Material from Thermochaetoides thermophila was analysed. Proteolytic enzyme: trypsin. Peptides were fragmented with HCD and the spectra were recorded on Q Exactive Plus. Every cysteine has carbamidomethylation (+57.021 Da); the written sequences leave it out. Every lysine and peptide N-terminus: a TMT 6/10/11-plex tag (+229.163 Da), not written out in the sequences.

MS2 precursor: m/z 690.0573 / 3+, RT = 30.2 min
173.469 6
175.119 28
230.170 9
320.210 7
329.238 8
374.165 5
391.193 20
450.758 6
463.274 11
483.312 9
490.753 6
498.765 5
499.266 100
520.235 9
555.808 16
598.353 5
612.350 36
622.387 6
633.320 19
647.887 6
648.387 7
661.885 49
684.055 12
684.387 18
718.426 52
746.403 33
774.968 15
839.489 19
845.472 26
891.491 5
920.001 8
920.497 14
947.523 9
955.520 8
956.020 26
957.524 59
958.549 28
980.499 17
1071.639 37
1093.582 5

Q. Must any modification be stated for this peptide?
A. No, there is none to report.

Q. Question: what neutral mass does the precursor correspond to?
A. 2067.150 Da, the result of (m/z minus 1.00728) times 3.

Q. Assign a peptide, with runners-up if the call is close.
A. GPVRENDILVLLESER
Estimated confidence: very strong, 99%
Other possibilities: -

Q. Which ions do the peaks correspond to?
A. 175.119 [y1]; 230.170 [tag ion]; 320.210 [b4 2+]; 374.165 [y3-NH3]; 391.193 [y3]; 483.312 [b3]; 490.753 [b7-NH3 2+]; 499.266 [b7 2+]; 520.235 [y4]; 555.808 [b8 2+]; 612.350 [b9 2+]; 622.387 [b4-NH3]; 633.320 [y5]; 661.885 [b10 2+]; 684.055 [precursor-H2O 3+]; 684.387 [precursor-NH3 3+]; 718.426 [b11 2+]; 746.403 [y6]; 774.968 [b12 2+]; 839.489 [b13 2+]; 845.472 [y7]; 891.491 [y15 2+]; 947.523 [b15 2+]; 958.549 [y8]; 980.499 [b7-NH3]; 1071.639 [y9]; 1093.582 [b8-NH3]